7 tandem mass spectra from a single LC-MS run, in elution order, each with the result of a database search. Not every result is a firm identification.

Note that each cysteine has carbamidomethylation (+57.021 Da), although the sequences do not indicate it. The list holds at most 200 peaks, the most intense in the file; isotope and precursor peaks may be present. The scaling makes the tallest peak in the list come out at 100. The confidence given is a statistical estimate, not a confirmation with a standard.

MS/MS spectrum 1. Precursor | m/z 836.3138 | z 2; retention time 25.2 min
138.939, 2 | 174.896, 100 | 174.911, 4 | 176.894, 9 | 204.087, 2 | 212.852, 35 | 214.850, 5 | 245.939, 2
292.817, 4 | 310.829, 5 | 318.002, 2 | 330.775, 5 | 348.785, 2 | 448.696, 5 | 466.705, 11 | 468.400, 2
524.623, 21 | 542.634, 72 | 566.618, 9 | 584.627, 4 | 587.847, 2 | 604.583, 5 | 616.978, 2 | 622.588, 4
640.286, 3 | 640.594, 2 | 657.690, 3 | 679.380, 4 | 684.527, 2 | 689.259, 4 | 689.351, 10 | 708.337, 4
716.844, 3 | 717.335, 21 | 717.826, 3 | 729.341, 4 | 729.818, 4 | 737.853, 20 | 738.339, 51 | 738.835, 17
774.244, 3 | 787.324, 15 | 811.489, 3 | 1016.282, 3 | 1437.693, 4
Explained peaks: no assignments
Candidate sequences: none found

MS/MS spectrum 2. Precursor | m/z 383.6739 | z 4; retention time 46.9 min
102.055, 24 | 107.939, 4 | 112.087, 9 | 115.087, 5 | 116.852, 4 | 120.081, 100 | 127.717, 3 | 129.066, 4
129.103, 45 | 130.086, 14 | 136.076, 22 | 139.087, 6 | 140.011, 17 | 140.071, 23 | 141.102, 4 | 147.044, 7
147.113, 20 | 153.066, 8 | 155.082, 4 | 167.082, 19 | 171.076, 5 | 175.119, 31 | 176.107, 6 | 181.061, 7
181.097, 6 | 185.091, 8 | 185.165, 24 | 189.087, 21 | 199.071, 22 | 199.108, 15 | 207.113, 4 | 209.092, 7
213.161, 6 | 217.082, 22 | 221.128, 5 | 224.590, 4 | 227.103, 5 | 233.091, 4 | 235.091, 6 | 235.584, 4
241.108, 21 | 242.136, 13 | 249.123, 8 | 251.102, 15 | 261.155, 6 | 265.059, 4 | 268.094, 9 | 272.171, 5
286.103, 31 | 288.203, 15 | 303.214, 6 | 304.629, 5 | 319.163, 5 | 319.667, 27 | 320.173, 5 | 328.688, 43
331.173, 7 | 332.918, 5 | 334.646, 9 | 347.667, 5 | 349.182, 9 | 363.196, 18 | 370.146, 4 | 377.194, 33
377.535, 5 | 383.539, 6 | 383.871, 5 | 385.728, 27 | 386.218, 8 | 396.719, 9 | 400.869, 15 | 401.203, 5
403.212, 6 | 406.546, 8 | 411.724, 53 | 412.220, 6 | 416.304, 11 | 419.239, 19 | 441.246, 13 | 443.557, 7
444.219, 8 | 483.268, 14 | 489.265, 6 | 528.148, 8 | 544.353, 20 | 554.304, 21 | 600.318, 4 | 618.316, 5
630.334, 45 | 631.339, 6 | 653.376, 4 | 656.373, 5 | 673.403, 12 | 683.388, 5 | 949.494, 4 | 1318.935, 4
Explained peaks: no assignments
Candidate sequences: no peptide assigned

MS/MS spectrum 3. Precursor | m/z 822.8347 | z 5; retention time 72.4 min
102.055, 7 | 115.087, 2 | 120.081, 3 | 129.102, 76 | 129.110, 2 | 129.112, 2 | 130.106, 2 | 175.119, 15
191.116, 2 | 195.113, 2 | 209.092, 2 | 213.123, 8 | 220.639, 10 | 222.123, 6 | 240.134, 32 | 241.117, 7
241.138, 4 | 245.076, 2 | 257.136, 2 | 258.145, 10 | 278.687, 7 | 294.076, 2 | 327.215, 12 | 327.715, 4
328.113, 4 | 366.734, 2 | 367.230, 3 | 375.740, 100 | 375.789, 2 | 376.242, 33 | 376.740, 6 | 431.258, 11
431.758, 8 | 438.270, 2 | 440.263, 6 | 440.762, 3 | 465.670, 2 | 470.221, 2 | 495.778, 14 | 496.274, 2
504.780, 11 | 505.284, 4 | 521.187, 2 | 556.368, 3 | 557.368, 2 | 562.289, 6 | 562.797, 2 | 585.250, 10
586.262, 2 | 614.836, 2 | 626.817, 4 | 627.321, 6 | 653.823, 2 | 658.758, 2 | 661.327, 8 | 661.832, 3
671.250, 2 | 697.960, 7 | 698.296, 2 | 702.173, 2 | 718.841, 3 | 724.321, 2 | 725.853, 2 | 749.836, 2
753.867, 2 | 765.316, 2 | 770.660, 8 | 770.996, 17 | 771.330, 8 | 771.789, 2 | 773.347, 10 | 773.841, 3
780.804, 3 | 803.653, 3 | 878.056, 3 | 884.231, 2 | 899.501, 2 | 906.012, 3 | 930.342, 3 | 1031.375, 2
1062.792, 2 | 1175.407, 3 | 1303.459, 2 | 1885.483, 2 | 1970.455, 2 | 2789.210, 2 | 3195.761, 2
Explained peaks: no assignments
Candidate sequences: no peptide assigned

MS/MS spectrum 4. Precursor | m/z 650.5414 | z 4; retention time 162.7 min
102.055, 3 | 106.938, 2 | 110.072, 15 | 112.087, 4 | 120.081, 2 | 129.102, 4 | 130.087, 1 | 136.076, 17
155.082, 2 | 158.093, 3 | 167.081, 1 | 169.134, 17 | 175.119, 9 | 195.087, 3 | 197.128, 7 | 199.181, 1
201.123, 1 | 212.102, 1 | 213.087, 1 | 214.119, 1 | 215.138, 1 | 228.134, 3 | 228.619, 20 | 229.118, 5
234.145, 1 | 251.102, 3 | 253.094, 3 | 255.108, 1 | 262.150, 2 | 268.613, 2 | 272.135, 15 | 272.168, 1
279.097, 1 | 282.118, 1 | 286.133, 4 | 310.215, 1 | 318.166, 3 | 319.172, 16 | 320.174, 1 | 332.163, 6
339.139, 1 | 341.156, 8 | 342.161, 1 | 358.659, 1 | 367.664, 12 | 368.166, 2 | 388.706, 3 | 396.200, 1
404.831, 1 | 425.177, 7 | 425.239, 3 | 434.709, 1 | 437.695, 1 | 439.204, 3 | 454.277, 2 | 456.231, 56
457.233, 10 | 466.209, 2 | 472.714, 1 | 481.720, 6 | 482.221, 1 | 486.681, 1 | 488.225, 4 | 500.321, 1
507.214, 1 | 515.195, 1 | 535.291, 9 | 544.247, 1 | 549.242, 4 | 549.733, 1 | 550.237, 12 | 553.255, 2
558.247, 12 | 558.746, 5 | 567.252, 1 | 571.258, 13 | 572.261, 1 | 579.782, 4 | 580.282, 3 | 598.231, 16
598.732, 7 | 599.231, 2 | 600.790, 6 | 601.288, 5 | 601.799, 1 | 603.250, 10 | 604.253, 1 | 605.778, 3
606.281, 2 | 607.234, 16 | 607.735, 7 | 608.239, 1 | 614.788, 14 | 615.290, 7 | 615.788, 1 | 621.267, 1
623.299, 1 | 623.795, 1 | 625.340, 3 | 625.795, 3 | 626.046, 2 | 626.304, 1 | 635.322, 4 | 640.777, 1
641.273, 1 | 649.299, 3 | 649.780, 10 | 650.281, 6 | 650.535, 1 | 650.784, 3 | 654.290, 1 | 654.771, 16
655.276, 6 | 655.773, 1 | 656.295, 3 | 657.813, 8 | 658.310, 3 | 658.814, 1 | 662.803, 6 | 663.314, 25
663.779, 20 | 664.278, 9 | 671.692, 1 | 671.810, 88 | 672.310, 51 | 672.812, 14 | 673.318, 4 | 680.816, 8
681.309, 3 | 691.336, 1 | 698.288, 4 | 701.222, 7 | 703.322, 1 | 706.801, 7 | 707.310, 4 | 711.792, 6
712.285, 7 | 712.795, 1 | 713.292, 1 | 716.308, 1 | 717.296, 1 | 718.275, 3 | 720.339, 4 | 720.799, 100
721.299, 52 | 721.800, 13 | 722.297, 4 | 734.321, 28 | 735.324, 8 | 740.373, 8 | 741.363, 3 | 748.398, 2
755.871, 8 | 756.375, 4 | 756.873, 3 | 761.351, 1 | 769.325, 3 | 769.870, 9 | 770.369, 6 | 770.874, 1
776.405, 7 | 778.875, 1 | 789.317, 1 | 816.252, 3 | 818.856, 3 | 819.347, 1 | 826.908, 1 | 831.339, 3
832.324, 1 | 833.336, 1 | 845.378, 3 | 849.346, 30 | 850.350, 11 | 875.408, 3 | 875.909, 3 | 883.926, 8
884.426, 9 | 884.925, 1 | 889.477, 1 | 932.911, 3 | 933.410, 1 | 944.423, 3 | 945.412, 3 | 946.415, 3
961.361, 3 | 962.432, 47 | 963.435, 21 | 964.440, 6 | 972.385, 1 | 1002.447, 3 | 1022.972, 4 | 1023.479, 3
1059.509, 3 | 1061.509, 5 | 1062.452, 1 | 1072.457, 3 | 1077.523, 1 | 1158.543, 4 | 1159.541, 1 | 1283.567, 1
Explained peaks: 720.799 b12++; 671.810 b12-H3PO4++; 456.231 y4+; 721.299 b12++ iso1; 672.310 b12-H3PO4++ iso1; 962.432 y8+; 849.346 y7+; 734.321 y6+; 963.435 y8+ iso1; 228.619 y4++; 663.779 b11++; 169.134 internal PV-CO; 136.076 immonium Y; 319.172 y3+; 654.771 b11-H2O++; 598.231 b10-H2O++; 607.234 b10++; 272.135 b2+; 110.072 immonium H; 672.812 b12-H3PO4++ iso2; 614.788 b11-H3PO4++; 721.800 b12++ iso2; 571.258 y5+; 367.664 y6++; 558.247 b10-H3PO4++; 850.350 y7+ iso1; 603.250 b5-H3PO4+; 457.233 y4+ iso1; 664.278 b11++ iso1; 175.119 y1+; 884.426 b16-H3PO4++ iso1; 769.870 b14-H3PO4++; 341.156 b3-H3PO4+; 883.926 b16-H3PO4++; 735.324 y6+ iso1; 712.285 b12-NH3++; 615.290 b11-H3PO4++ iso1; 607.735 b10++ iso1; 598.732 b10-H2O++ iso1; 701.222 b5+; 197.128 internal PV; 425.177 y7++; 711.792 b12-H2O++; 770.369 b14-H3PO4++ iso1; 655.276 b11-H2O++ iso1; 481.720 y8++; 964.440 y8+ iso2; 229.118 internal LD; 1061.509 y9+; 558.746 b10-H3PO4++ iso1; 579.782 y10++; 286.133 y5++; 720.339 b13-H3PO4++; 673.318 b12-H3PO4++ iso3; 488.225 b4-H3PO4+; 1022.972 b18-H3PO4++; 1158.543 y10+; 722.297 b12++ iso3; 112.087 immonium R-NH3; 439.204 y4-NH3+; 425.239 internal PVLD; 769.325 b13++; 944.423 y8-H2O+; 718.275 b6-H3PO4+; 580.282 y10++ iso1; 945.412 y8-NH3+; 875.408 b15++; 946.415 y8-NH3+ iso1; 816.252 b6+; 251.102 internal DY-CO; 195.087 internal HG; 818.856 b14++; 625.795 precursor-H3PO4++++; 875.909 b15++ iso1; 253.094 internal DH; 932.911 b16++; 158.093 y1-NH3+; 831.339 y7-H2O+; 1023.479 b18-H3PO4++ iso1; 228.134 internal LN; 262.150 y2+; 155.082 internal GP; 626.046 precursor-H3PO4++++ iso1; 368.166 y6++ iso1; 466.209 b8-H3PO4++; 599.231 b10-H2O++ iso2; 120.081 immonium F; 608.239 b10++ iso2; 572.261 y5+ iso1; 358.659 y6-H2O++; 212.102 internal NP; 933.410 b16++ iso1; 832.324 y7-NH3+; 884.925 b16-H3PO4++ iso2; 515.195 b8++; 472.714 y8-H2O++; 1159.541 y10+ iso1; 201.123 internal SL; 716.308 y6-H2O+; 255.108 b2-NH3+; 604.253 b5-H3PO4+ iso1; 615.788 b11-H3PO4++ iso2; 770.874 b14-H3PO4++ iso2; 437.695 b7-H3PO4++; 482.221 y8++ iso1; 310.215 internal PVL; 717.296 y6-NH3+; 279.097 internal DY; 320.174 y3+ iso1; 655.773 b11-H2O++ iso2; 486.681 b7++; 282.118 internal HGS; 342.161 b3-H3PO4+ iso1
Candidate sequences:
* RDS(ph)FDDRGPSLNPVLDYDHGSR selected as M+1 [90%]

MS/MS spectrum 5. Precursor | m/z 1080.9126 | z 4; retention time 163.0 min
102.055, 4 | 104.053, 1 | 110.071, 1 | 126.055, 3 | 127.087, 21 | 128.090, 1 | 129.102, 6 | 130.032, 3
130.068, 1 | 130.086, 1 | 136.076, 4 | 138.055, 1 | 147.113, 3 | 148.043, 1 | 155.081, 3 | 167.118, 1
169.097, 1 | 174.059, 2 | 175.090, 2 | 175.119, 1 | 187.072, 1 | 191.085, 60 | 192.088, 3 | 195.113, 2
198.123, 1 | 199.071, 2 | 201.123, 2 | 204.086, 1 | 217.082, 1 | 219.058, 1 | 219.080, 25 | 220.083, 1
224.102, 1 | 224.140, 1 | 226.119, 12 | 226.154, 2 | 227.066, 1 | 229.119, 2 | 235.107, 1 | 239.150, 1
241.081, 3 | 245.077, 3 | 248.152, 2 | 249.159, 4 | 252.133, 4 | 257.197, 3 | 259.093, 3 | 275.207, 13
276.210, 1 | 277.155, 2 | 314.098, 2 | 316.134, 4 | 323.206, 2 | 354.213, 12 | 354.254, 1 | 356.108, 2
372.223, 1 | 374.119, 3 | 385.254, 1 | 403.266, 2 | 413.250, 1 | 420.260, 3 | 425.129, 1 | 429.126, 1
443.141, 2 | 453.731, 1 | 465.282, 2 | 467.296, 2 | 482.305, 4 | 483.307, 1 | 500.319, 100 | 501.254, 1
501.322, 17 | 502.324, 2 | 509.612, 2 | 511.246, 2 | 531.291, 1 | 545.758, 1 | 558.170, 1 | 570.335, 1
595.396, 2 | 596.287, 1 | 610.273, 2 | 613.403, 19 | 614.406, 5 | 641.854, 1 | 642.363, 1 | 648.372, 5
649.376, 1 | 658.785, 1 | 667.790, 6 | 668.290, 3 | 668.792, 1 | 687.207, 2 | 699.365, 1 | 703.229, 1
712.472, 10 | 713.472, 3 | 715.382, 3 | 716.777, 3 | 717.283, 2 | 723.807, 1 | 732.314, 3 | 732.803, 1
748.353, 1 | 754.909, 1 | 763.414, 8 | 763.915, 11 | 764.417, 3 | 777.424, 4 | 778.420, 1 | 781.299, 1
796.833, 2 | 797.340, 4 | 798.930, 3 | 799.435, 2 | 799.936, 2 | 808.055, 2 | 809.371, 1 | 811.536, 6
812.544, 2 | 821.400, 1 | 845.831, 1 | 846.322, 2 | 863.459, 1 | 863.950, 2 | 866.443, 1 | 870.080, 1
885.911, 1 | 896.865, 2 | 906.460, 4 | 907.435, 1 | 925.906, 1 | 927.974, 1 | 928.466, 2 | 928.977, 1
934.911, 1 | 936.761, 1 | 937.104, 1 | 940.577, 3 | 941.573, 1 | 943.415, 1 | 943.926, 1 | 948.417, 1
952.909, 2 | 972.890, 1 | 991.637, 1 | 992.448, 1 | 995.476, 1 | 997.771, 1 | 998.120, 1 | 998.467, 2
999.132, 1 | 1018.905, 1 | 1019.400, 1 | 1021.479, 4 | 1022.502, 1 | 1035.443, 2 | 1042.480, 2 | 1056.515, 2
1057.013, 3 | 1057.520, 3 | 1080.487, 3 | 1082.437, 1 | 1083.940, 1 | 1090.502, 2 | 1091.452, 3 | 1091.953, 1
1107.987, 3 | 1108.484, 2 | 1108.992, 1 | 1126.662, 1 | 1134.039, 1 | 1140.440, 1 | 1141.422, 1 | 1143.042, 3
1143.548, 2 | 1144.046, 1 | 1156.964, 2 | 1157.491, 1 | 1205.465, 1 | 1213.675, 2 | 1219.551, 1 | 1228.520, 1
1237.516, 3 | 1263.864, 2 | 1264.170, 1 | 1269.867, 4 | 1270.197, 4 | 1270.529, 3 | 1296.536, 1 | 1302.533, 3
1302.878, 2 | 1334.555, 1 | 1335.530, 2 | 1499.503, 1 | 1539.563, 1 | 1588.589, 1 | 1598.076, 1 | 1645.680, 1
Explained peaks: no assignments
Candidate sequences: unknown

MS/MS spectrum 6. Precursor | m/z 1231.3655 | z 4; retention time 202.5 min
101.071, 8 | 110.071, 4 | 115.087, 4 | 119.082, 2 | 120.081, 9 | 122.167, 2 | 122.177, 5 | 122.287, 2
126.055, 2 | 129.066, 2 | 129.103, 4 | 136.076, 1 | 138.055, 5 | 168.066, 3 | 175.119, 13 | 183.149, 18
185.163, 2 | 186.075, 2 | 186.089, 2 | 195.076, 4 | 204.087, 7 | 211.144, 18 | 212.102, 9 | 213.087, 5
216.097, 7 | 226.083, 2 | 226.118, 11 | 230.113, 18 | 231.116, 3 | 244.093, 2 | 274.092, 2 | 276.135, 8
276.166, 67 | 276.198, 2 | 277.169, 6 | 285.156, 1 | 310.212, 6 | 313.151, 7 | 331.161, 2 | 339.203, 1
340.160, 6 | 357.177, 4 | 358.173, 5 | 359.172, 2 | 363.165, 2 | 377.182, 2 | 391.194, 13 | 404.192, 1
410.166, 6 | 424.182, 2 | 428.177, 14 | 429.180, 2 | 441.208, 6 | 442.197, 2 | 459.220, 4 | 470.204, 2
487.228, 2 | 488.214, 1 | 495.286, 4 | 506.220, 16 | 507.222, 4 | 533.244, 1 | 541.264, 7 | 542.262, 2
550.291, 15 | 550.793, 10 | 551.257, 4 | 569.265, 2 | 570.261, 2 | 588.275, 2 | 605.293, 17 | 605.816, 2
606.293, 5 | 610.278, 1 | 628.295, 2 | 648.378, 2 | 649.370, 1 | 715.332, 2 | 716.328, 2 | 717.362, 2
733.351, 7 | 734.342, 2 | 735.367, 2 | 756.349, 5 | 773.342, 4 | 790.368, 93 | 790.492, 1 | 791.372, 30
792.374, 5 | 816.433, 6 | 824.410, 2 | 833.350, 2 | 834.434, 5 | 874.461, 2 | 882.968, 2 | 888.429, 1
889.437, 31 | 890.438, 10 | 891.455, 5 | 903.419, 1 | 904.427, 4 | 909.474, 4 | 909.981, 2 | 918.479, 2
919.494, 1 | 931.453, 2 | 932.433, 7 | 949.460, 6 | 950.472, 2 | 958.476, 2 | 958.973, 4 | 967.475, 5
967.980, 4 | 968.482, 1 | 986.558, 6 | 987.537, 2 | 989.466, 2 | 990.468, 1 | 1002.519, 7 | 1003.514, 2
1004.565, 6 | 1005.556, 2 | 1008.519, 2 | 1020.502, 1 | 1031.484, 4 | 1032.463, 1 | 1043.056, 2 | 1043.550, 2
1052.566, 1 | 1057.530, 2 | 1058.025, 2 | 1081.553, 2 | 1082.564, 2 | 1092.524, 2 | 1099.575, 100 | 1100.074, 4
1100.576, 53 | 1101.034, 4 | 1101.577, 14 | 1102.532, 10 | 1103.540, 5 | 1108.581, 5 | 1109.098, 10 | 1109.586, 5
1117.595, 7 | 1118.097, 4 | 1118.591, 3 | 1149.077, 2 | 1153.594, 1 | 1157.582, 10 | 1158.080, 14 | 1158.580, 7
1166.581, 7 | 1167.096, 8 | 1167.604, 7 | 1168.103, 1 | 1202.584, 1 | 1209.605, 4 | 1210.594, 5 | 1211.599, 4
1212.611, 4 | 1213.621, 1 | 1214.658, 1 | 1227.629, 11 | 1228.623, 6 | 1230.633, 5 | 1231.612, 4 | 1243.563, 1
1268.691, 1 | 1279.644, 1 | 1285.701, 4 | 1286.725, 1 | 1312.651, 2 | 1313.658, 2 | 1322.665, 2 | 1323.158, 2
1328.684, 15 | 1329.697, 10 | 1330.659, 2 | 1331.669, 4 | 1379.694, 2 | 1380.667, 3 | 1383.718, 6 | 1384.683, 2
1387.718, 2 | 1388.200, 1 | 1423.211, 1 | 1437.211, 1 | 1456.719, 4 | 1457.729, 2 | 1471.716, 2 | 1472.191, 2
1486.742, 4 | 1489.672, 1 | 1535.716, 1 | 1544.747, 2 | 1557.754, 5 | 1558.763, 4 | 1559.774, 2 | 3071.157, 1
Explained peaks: no assignments
Candidate sequences: not identified

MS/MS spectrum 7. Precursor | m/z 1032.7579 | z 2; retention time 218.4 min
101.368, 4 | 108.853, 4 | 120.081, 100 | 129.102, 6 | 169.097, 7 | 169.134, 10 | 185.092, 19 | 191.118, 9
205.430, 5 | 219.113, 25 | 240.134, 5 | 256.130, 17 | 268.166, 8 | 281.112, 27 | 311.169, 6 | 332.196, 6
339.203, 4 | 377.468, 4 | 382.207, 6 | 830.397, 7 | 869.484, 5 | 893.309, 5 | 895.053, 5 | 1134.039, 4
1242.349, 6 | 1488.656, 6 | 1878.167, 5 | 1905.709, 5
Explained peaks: no assignments
Candidate sequences: unassigned

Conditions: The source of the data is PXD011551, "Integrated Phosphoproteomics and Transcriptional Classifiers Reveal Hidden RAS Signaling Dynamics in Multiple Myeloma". This sample is of Homo sapiens origin. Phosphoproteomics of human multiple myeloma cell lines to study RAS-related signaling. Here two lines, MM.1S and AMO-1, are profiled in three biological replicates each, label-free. Sample details: health: multiple myeloma; strain: AMO-1; extract: phosphopeptide enrichment (Fe3+-IMAC). Digestion enzyme: trypsin. The instrument was Q Exactive Plus, and the fragmentation method was HCD.